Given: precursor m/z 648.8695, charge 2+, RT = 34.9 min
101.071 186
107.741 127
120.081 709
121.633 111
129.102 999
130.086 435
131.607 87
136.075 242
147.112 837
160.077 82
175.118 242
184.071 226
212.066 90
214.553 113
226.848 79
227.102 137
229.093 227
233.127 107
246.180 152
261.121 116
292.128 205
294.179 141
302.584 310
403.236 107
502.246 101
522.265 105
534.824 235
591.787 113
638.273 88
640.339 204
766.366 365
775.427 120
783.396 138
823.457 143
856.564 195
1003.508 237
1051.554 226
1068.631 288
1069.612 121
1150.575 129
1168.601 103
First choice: NNPDLRVELVK (prob. 0.90)
PTMs: none
Monoisotopic mass: 1295.7197 Da
Backbone bonds with an ion: 4 of 10
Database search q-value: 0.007
Source protein: ATP citrate synthase (ASPBRDRAFT_113236, A0A1L9V0Q9)
Annotated peaks:
101.071 186 none
107.741 127 none
120.081 709 none
121.633 111 none
129.102 999 y1-H2O
130.086 435 y1-NH3
131.607 87 none
136.075 242 none
147.112 837 y1
160.077 82 none
175.118 242 none
184.071 226 none
212.066 90 b2-NH3
214.553 113 none
226.848 79 none
227.102 137 none
229.093 227 b2
233.127 107 none
246.180 152 y2
261.121 116 none
292.128 205 none
294.179 141 none
302.584 310 none
403.236 107 none
502.246 101 none
522.265 105 none
534.824 235 y9++
591.787 113 none
638.273 88 none
640.339 204 none
766.366 365 none
775.427 120 none
783.396 138 none
823.457 143 none
856.564 195 y7
1003.508 237 none
1051.554 226 b9
1068.631 288 y9
1069.612 121 none
1150.575 129 none
1168.601 103 none

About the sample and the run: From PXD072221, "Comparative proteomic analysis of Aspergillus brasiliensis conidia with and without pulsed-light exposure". The biological source of the sample is Aspergillus brasiliensis CBS 101740. Sample details: strain: CBS 101740; material: conidia; treatment: untreated control; dose: 0 J/cm2. Proteins were cut into peptides with trypsin. MS/MS acquired on Q Exactive HF.